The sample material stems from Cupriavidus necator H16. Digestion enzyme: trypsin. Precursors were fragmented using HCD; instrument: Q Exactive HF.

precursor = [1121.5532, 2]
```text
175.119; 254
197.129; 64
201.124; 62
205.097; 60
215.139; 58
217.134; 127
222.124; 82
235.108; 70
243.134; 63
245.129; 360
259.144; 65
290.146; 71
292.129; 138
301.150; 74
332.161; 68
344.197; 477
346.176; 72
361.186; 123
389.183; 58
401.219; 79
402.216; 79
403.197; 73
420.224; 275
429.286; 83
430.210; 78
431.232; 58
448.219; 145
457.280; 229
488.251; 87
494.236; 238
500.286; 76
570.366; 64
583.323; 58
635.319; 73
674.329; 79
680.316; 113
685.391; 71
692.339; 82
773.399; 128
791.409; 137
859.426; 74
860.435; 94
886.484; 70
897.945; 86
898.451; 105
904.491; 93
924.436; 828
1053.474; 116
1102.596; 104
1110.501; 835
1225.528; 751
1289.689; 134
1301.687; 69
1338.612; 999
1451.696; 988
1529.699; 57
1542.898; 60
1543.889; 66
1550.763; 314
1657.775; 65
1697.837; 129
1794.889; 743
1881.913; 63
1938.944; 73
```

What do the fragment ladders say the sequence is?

A neutral mass of 2241.092 Da follows from the precursor at m/z 1121.5532 with charge 2+.

y-ion series, C-terminus onward, starting at 19.018 (water plus a proton):
y1 175.119: +156.101 = R
y2 290.146: +115.027 = D
y4 494.236: +204.090 = a mass that would fit F + G
y5 680.316: +186.080 = W
y7 924.436: +244.120 = a mass that would fit F + P, or L/I + M
y8 1053.474: +129.038 = E
y9 1110.501: +57.027 = G
y10 1225.528: +115.027 = D
y11 1338.612: +113.084 = L/I
y12 1451.696: +113.084 = L/I
y13 1550.763: +99.067 = V
y14 1697.837: +147.074 = F
y15 1794.889: +97.052 = P
y16 1881.913: +87.024 = S
y17 1938.944: +57.031 = G
MH+ minus the last y ion: 303.16 = a mass that would fit F + R, or M(+15.99) + R

b ladder as read from the N-terminus, with a proton (1.007) as the base:
b 361.186: +360.179 = an unresolved gap
b 448.219: +87.033 = S
b 692.339: +244.120 = a mass that would fit F + P, or L/I + M
b 791.409: +99.070 = V
b 904.491: +113.082 = L/I

Reading, N- to C-terminus: [gap 303.16]GSPFVLLDGE[gap 244.120]W[gap 204.090]DR (unresolved stretches are given as masses). L is written for L/I.

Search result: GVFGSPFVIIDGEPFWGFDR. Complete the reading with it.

Gap 303.16 -> GVF (303.158)
Gap 244.120 -> PF (244.121)
Gap 204.090 -> GF (204.090)
Its calculated mass is 2241.089 Da, and the precursor gives 2241.092.

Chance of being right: 99%
Fragment assignments: y1 at 175.119, y2 at 290.146, y4 at 494.236, y5 at 680.316, y7 at 924.436, y8 at 1053.474, y9 at 1110.501, y10 at 1225.528, y11 at 1338.612, y12 at 1451.696, y13 at 1550.763, y14 at 1697.837, y15 at 1794.889, y15++ at 897.945, y16 at 1881.913, y17 at 1938.944, b4 at 361.186, b5 at 448.219, b7 at 692.339, b8 at 791.409, b9 at 904.491, b5-H2O at 430.210, b7-H2O at 674.329, b8-H2O at 773.399, b9-H2O at 886.484, a5 at 420.224, internal FG at 205.097, internal PF-CO at 217.134, internal PF at 245.129, internal FGS at 292.129, internal SPF at 332.161, internal PFV at 344.197, internal FGSP at 389.183, internal PFVI at 457.280, internal PFVII at 570.366, internal PFVIID at 685.391, y15++ isotope at 898.451